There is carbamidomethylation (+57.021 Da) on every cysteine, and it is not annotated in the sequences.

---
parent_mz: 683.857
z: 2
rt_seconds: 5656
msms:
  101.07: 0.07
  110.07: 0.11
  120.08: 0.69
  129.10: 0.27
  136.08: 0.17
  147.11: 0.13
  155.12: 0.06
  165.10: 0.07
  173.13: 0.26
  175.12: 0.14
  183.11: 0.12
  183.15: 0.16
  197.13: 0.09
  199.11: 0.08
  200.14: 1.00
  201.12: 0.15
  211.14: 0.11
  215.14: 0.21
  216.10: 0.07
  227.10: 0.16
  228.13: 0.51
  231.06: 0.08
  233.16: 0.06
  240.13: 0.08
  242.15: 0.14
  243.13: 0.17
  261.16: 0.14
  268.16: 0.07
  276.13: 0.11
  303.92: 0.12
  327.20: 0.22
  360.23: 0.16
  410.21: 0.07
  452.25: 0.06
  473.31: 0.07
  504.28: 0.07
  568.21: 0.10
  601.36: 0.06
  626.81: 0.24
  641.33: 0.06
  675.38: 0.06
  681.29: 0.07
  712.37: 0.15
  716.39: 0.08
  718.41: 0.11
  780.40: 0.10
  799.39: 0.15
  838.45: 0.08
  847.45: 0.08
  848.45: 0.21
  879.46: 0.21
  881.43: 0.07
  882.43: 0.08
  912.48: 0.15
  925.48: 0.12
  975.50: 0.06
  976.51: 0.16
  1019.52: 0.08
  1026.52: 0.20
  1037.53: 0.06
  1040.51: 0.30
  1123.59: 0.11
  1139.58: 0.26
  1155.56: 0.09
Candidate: NLVDSYMAIVNK [secure]
Mods: none; Calculated monoisotopic mass: 1365.6962 Da; Bond coverage: 8 of 11; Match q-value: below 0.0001; Protein: Dynamin-1 (Dnm1, P39053); Position in protein: 664-675; Taxon: Mus musculus; Order not fixed by the main ion series: N1-L2, Y6-A8
Fragment annotation:
a2: 200.14
b2: 228.13
y9: 1040.51
y1-H2O: 129.10
y10: 1139.58
b3: 327.20
immonium Y: 136.08
y3: 360.23
y2: 261.16
y1: 147.11
y8: 925.48
y7: 838.45
y4: 473.31

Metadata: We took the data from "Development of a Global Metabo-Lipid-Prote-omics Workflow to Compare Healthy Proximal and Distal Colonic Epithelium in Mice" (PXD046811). This sample is of Mus musculus origin. Proteins were subjected to digestion with trypsin. Spectra were recorded on Q Exactive HF-X using HCD fragmentation.